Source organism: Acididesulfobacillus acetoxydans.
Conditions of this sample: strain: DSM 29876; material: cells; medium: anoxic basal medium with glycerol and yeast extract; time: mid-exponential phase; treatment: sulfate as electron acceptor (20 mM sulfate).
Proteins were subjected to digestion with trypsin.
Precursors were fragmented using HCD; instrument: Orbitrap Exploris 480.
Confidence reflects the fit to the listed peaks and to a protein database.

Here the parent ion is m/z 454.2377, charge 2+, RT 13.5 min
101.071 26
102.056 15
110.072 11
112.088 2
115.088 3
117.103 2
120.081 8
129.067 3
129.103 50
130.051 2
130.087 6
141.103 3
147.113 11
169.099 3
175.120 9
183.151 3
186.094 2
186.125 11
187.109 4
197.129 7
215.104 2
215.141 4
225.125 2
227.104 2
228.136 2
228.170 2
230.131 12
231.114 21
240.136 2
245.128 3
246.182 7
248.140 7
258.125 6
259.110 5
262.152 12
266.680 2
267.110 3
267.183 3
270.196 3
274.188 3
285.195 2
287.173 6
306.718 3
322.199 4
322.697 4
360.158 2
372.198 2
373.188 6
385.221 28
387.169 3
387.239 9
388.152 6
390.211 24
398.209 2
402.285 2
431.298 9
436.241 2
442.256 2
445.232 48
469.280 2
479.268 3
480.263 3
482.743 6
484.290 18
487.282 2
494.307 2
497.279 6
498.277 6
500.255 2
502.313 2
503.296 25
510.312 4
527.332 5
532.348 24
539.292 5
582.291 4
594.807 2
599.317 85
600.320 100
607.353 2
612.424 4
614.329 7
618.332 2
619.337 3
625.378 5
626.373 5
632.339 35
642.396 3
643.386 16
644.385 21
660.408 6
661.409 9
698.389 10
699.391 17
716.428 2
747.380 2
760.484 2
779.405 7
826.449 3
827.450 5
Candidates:
* QFEIQSR, probability 99%
Mods: none
Elemental formula: C39H62N12O13
Monoisotopic mass: 906.4559 Da
Bond coverage: 6 of 6
Protein match: Maebl (DEACI_1944, A0A8S0WQ07)
Location: 228-234
Species: Acididesulfobacillus acetoxydans
Measured neutral mass: 906.461 Da
Identified fragments: 175.120 -> y1, 262.152 -> y2, 390.211 -> y3, 503.296 -> y4, 632.339 -> y5, 779.405 -> y6, 245.128 -> y2-NH3, 372.198 -> y3-H2O, 373.188 -> y3-NH3, 614.329 -> y5-H2O, 258.125 -> b2-H2O, 259.110 -> b2-NH3, 387.169 -> b3-H2O, 388.152 -> b3-NH3, 500.255 -> b4-H2O, 101.071 -> a1, 248.140 -> a2, 445.232 -> p-H2O++, 102.056 -> Imm-E, 112.088 -> Imm-R-NH3, 120.081 -> Imm-F
Another precursor seems to contribute: RIDVDVQTGKVK, 3+, precursor 453.27. Ions: 147.113 -> y1, 246.182 -> y2, 270.196 -> b2, 385.221 -> b3, 431.298 -> y4, 484.290 -> b4, 532.348 -> y5, 599.317 -> b5, 660.408 -> y6, 698.389 -> b6, 826.449 -> b7